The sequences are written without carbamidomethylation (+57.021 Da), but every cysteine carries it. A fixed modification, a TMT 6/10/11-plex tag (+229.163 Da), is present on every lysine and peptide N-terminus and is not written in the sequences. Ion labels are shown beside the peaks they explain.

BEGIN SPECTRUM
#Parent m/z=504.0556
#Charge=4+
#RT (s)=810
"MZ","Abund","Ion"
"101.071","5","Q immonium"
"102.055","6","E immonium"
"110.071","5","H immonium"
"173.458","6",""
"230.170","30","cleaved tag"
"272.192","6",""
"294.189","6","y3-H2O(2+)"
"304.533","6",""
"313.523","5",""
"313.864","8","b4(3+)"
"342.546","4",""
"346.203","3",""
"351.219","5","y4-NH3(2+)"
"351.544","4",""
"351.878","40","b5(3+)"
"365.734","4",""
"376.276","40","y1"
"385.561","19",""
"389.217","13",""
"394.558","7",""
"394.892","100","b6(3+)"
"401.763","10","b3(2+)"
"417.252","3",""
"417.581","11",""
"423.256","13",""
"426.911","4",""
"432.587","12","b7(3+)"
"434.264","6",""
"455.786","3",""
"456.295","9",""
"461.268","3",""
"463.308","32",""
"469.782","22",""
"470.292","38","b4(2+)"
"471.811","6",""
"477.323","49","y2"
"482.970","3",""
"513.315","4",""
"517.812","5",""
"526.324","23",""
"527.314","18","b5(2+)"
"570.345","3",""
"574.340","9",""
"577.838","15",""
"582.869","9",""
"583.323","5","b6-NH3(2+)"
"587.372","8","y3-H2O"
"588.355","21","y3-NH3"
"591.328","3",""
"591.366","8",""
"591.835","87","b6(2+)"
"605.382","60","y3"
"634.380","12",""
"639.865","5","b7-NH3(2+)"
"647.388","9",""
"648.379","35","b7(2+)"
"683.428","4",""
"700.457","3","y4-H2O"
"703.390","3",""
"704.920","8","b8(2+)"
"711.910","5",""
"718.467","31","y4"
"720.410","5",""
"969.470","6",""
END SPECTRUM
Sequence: TKNHNEIIQTK (prob. 99%)
Modifications: only the fixed ones
Calculated monoisotopic mass: 2012.1987 Da
Error: -2.7 ppm
Explained intensity: 67%
Bond coverage: 8 of 10
Source protein: Coiled-coil domain-containing protein 39 (CCDC39, Q9UFE4)
Location: 349-359
Observed mass: 2012.193 Da

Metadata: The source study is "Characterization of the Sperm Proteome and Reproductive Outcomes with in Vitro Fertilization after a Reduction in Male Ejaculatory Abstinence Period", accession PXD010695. Origin (species): Homo sapiens. Recorded for this sample: material: sperm from semen; clinical group: normal. The protein sample was treated with trypsin for digestion. Instrument = Orbitrap Fusion; fragmentation = HCD.